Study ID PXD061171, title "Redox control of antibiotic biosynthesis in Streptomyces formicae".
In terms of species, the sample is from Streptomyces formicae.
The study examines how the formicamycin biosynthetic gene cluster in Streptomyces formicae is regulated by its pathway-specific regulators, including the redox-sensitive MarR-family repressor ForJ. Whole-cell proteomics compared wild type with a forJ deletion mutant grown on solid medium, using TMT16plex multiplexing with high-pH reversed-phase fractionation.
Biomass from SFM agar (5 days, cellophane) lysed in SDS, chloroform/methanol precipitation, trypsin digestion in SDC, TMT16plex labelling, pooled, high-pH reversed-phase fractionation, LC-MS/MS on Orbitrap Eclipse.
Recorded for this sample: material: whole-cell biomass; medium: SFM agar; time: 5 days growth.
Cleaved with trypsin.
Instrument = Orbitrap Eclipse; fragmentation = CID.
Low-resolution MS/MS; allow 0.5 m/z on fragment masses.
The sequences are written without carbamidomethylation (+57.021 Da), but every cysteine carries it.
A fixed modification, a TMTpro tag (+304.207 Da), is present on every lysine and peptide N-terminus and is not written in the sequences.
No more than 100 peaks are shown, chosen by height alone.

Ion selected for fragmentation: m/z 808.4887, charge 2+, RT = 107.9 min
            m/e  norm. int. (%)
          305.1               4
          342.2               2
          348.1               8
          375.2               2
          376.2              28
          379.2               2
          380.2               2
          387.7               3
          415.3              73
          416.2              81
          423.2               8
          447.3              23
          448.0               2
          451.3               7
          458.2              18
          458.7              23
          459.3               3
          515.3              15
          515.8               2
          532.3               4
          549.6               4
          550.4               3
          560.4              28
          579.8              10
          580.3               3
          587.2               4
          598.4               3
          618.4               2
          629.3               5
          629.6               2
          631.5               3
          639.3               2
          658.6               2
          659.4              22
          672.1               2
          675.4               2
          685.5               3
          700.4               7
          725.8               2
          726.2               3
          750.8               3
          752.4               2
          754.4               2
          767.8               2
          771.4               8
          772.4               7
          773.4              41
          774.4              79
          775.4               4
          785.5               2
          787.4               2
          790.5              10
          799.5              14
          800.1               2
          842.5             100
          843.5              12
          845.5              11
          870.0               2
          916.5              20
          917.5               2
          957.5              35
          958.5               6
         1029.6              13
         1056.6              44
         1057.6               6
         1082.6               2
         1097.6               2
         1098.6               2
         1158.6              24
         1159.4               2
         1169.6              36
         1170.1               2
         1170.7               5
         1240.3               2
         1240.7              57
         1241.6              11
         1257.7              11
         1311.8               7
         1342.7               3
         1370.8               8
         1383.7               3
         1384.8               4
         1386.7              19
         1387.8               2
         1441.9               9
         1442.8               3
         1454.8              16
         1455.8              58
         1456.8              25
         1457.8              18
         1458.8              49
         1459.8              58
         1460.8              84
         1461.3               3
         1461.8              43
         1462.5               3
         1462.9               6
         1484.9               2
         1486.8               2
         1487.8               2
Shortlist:
* AALVDAAIEVLAR - very high
Mods: only the fixed ones
Backbone bonds with an ion: 12 of 12
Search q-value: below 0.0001
Source protein: Transcriptional regulator, TetR family (KY5_1568c, A0A291Q509)
Position in protein: 10-22
Protein's organism: Streptomyces formicae
Precursor neutral mass: 1614.963 Da
Stretches of unproven order: none
Fragment annotation:
458.2  y4
587.2  y5
700.4  y6
771.4  y7
842.5  y8
957.5  y9
1056.6  y10
1169.6  y11
1240.7  y12
376.2  b1
447.3  b2
560.4  b3
659.4  b4
774.4  b5
845.5  b6
916.5  b7
1029.6  b8
1158.6  b9
1257.7  b10
1370.8  b11
1441.9  b12
754.4  y7-NH3
348.1  a1
532.3  a3
631.5  a4
799.5  precursor-H2O 2+
775.4  b5 13C
843.5  y8 13C
917.5  b7 13C
958.5  y9 13C
1057.6  y10 13C
1241.6  y12 13C
1442.8  b12 13C